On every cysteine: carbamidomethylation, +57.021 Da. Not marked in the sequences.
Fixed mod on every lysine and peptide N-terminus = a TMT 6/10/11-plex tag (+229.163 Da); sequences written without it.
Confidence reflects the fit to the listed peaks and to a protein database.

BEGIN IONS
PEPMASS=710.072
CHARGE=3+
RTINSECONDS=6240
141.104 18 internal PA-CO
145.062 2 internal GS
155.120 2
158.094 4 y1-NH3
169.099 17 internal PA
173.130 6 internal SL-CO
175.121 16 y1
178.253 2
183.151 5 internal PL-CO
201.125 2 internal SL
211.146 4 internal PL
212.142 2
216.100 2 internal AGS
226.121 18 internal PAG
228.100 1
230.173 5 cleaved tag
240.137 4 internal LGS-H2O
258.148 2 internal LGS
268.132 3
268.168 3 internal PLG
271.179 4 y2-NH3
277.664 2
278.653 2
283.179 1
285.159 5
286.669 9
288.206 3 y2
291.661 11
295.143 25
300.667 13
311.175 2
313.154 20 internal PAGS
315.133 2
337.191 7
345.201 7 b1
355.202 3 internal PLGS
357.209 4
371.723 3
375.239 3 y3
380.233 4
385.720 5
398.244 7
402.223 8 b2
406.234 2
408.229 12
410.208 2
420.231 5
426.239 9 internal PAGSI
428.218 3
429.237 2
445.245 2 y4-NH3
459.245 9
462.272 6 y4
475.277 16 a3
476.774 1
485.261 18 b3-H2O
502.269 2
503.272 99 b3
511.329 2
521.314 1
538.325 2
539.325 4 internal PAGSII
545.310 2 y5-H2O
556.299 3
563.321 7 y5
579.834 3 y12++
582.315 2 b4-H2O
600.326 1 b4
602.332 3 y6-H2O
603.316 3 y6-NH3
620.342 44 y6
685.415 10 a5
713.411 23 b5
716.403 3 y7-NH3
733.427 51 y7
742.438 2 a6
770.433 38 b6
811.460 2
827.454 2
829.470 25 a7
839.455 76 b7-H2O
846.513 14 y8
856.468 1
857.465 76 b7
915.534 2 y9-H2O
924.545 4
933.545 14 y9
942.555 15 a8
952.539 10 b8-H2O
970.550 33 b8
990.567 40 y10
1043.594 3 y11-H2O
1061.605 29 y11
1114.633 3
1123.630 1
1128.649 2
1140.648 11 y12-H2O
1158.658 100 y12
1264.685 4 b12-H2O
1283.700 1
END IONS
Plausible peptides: {"DGTPLGSLPAGSIIGTSSLR": "99%"}
Formula: C89[13C]4H159N24[15N]O31
Explained intensity: 84%
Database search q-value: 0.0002
Protein: Porphobilinogen deaminase (hemC, B8G2M2)
Measured neutral mass: 2127.194 Da
Residues whose order the peaks leave open: none

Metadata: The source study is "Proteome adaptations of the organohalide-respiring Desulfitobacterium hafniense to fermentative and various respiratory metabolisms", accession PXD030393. The sample originates from Desulfitobacterium hafniense DCB-2. Conditions of this sample: strain: DCB-2; material: cells; extract: OFF-Gel peptide fraction; fraction: 07. The sample was digested using trypsin. MS2 spectra: HCD, acquired on Orbitrap Fusion Lumos.